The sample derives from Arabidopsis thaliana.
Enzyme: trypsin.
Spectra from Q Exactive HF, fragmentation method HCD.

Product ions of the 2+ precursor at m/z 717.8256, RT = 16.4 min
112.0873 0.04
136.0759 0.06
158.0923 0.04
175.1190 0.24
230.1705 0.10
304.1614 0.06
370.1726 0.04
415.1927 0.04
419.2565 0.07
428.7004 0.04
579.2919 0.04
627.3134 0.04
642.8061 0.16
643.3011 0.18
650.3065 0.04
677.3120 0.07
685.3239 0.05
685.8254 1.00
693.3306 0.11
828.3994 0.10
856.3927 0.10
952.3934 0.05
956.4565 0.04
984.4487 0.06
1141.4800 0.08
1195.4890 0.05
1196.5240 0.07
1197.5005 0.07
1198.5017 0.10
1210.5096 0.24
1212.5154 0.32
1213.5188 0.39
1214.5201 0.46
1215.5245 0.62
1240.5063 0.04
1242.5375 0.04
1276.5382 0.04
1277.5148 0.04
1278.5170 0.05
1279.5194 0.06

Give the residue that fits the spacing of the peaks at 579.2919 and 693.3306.
Subtraction gives 114.0387, which matches the residue mass of asparagine (N) (114.0429).

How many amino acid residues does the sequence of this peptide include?
8 residues.

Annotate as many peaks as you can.
precursor-CH4SO²⁺ 685.8254 | y1 175.1190 | b3 693.3306 | b4 856.3927 | a4 828.3994 | b1 419.2565 | b7-CH4SO 1196.5240 | b5 984.4487 | Y immonium 136.0759 | y2 304.1614 | y7-CH4SO 952.3934 | a5 956.4565 | R-NH3 immonium 112.0873 | b2 579.2919 | y1-NH3 158.0923

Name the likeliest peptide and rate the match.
{"[TMTpro]-NC[Carbamidomethyl]NYQM[Oxidation]ER": "secure"}

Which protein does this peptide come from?
Small ribosomal subunit protein uS2z (RPSaA, Q08682), residues 33 to 40 (shared; other genes: 5).

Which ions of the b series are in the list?
b1, b2, b3, b4 and b5.

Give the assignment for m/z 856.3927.
The signal at m/z 856.3927 corresponds to b4, namely the first 4 residues (NCNY), charge 1+.